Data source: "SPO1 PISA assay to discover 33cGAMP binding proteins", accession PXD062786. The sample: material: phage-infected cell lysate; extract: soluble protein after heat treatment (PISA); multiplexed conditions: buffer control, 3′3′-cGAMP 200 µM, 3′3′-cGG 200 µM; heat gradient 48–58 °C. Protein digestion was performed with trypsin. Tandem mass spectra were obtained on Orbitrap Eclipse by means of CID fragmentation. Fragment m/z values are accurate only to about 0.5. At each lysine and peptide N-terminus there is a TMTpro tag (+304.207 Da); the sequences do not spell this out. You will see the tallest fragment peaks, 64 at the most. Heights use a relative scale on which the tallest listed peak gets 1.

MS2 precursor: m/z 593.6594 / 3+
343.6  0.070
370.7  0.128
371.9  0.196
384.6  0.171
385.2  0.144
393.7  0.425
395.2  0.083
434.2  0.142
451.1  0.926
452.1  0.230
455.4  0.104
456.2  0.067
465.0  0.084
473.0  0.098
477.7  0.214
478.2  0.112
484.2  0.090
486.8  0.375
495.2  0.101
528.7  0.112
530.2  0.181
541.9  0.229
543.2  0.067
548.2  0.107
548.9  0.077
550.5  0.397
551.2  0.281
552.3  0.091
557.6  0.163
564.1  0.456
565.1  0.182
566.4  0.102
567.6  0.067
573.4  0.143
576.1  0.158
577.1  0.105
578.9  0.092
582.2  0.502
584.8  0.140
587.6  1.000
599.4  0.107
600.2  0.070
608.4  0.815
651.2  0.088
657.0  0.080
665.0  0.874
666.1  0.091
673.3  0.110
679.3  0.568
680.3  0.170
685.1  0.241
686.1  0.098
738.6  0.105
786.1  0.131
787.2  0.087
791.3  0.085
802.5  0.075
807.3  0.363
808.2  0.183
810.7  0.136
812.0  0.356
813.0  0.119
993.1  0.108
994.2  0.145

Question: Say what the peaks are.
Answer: 451.1 y1; 564.1 y2; 679.3 y3; 807.3 y4; 673.3 y8++; 685.1 b3; 343.6 b3++; 393.7 b4++; 486.8 b5++; 550.5 b6++; 608.4 b7++; 665.0 b8++; 548.2 b2 or y6++; 587.6 prec-H2O+++; 452.1 y1 13C; 565.1 y2 13C; 680.3 y3 13C; 686.1 b3 13C; 808.2 y4 13C

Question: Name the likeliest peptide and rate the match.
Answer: ENHTWQDIK (confidence 99%)